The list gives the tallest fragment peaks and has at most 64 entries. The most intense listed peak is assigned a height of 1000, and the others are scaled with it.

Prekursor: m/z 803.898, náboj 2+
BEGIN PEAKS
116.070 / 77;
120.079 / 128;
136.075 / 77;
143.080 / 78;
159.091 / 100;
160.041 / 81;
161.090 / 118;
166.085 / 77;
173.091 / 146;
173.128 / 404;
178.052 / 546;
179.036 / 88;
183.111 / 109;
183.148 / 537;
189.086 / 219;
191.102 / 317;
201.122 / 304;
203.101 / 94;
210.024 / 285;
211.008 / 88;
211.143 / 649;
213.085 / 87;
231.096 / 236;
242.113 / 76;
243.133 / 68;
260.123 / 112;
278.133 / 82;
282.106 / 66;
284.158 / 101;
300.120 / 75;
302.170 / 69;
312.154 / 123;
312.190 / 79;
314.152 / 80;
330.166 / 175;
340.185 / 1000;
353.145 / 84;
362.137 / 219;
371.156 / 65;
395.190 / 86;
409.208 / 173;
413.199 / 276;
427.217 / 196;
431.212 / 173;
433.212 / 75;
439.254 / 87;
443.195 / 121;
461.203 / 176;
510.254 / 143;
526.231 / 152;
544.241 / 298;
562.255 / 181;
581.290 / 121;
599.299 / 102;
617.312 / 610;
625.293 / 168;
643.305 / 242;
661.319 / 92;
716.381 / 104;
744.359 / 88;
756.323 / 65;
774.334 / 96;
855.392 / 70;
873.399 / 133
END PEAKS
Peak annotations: 116.070 [y1] | 231.096 [y2] | 362.137 [y3] | 562.255 [y5] | 409.208 [y7^2] | 661.319 [b6] | 213.085 [y2-H2O] | 544.241 [y5-H2O] | 643.305 [y6-H2O] | 617.312 [y11-H2O^2] | 120.079 [imm F]
Plausible peptides:
1. QQVSAFERVISMDP - very low
Observed mass: 1605.781 Da

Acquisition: Sample species: Mus musculus. Conditions of this sample: strain: C57BL/6J; material: testis; time: 8 weeks of age; extract: calmodulin immunoprecipitation eluate. Proteins were digested with trypsin. The mass spectrometer used for acquisition was Q Exactive HF. Charge deconvolution was applied to those fragments whose charge was readable.